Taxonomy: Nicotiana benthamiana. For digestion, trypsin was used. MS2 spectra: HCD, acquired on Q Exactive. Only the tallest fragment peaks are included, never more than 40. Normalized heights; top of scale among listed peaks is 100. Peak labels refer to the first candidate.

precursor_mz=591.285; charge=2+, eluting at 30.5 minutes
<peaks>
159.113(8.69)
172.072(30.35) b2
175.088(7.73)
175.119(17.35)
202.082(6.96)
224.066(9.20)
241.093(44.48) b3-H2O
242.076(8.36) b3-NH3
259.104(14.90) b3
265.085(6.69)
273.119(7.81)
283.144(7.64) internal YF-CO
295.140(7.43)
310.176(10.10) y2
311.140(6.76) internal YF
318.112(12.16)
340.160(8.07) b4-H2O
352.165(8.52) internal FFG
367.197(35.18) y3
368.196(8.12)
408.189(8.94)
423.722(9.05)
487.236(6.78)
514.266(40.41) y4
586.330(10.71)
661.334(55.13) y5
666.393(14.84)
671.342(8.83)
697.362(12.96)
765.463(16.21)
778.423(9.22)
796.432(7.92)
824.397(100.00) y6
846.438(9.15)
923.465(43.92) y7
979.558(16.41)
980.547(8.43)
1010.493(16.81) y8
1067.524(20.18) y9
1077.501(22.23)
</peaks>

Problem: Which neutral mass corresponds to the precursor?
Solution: 1180.555 Da, from (m/z − 1.00728) × 2.

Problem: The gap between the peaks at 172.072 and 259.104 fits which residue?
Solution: Observed 87.032, residue mass 87.032, matched to serine (S).

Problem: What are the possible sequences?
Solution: NGSVYFFGYK
Probability correct: 99%
Other possibilities: none

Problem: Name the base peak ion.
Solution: m/z 824.397 is due to y6, that is, the last 6 residues (YFFGYK), charge 1+.

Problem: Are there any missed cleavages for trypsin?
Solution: Missed cleavages: none.